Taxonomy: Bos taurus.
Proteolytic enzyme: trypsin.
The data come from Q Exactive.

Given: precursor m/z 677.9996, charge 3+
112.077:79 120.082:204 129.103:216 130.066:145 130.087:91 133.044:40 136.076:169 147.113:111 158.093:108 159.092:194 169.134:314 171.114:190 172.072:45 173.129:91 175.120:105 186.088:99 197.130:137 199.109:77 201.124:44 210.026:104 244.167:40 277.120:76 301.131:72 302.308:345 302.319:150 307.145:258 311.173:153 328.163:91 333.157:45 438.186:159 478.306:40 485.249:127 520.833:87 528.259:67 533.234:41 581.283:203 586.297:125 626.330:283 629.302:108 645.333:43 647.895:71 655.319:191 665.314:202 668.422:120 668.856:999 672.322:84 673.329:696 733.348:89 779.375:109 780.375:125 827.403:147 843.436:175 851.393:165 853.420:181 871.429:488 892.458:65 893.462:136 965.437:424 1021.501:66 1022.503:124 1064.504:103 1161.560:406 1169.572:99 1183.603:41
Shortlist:
1) NRVDTSPTPVNWNLMC(+57.02)K: very strong
Chemical formula: C86H138N26O27S2 | Theoretical neutral mass: 2030.9666 Da | Mass error: +5.1 ppm | Matched intensity: 56% | Backbone bonds with an ion: 11 of 16 | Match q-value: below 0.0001 | Species: Bos taurus | Measured neutral mass: 2030.977 Da | Order not shown by the fragments: N1-D4, P7-T8, N13-L14
Peaks accounted for: 673.329 (b6), 871.429 (b8), 965.437 (y7), 1161.560 (y9), 169.134 (int. PV-CO), 307.145 (y2), 129.103 (y1-H2O), 581.283 (y9++), 665.314 (y5), 159.092 (imm W), 655.319 (b6-H2O), 171.114 (int. PT-CO), 853.420 (b8-H2O), 843.436 (a8), 851.393 (y6), 438.186 (y3), 311.173 (int. PVN), 197.130 (int. PV), 485.249 (b4), 586.297 (b5), 147.113 (y1), 1064.504 (y8), 328.163 (b6-H2O++), 130.087 (y1-NH3), 672.322 (precursor-NH3+++), 199.109 (int. PT), 301.131 (int. NW), 528.259 (int. NWNL), 333.157 (y5++), 645.333 (a6), 133.044 (imm C(cam))